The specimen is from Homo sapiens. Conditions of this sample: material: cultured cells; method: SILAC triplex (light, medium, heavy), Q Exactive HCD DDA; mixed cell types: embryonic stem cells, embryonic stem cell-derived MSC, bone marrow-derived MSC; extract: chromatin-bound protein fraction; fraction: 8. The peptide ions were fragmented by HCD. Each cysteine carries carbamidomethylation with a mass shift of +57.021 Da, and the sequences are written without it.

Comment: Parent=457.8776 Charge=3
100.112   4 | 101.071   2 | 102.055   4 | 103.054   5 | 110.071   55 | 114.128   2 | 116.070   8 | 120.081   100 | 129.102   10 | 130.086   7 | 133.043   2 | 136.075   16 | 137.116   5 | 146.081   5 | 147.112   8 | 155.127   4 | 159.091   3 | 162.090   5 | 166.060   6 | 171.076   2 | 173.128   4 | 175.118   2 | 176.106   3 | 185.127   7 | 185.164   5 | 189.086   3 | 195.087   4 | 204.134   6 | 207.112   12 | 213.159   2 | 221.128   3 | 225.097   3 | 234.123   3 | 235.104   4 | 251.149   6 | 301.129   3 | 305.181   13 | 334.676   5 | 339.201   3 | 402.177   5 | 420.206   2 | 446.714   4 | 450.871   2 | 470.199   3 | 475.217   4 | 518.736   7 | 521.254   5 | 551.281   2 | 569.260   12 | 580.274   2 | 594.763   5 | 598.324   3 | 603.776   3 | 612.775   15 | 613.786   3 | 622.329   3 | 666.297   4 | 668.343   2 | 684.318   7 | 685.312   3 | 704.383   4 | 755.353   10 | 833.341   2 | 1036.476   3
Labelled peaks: y1 at 147.112; y2 at 204.134; y3 at 305.181; y4 at 420.206; y5 at 521.254; y6 at 684.318; y7 at 755.353; y8++ at 446.714; y9++ at 475.217; y10++ at 518.736; y11++ at 569.260; y12++ at 612.775; b2 at 235.104; y1-H2O at 129.102; y1-NH3 at 130.086; y12-H2O++ at 603.776; a2 at 207.112; int. ST-H2O at 171.076; int. ST at 189.086; int. GH at 195.087; Imm-H at 110.071; Imm-F at 120.081; Imm-Y at 136.075
Candidates:
  FSTSGHAYTDTGK	secure
Calculated mass: 1370.6103 Da; Share of listed intensity explained: 67%; Source protein: Non-selective voltage-gated ion channel VDAC3 (VDAC3, Q9Y277); Species: Homo sapiens; Observed mass: 1370.611 Da; Order not fixed by the main ion series: none